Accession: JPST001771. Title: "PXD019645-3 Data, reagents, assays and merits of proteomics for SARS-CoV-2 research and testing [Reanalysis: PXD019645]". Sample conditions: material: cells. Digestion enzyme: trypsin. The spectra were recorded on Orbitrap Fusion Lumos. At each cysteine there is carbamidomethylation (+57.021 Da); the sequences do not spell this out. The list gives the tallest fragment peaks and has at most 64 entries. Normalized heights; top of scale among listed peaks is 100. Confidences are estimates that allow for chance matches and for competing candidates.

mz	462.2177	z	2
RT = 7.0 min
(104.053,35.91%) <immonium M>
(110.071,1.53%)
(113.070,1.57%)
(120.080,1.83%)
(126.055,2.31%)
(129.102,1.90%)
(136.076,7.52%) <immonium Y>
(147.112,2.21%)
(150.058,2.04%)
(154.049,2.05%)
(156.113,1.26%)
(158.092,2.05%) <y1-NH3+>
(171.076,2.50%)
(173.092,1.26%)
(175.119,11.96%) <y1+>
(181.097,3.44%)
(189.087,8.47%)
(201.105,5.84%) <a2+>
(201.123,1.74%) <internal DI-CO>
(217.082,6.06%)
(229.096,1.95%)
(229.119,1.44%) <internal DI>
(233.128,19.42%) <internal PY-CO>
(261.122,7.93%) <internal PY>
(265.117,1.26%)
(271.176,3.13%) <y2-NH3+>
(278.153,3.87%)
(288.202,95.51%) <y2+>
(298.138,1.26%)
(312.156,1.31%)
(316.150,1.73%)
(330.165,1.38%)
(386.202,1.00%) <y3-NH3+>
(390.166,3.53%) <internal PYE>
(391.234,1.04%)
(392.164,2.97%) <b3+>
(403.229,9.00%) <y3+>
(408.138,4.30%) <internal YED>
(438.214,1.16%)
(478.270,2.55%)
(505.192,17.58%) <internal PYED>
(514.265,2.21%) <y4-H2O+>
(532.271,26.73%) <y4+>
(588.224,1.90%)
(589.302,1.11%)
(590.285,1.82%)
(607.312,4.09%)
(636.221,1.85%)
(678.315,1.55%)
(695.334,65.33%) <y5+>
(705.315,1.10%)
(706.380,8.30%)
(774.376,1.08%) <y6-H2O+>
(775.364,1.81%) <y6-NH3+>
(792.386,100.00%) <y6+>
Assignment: MPYEDIR, confident, 99%
Modifications: none | Elemental formula: C40H62N10O13S | Error: -1.1 ppm | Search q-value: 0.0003 | Residues the ladder does not order: none
Another precursor seems to contribute: SEVESLMK (2+), giving 147.11 y1+, 217.08 b2+, 278.15 y2+, 316.15 b3+, 391.23 y3+, 478.27 y4+, 607.31 y5+, 706.38 y6+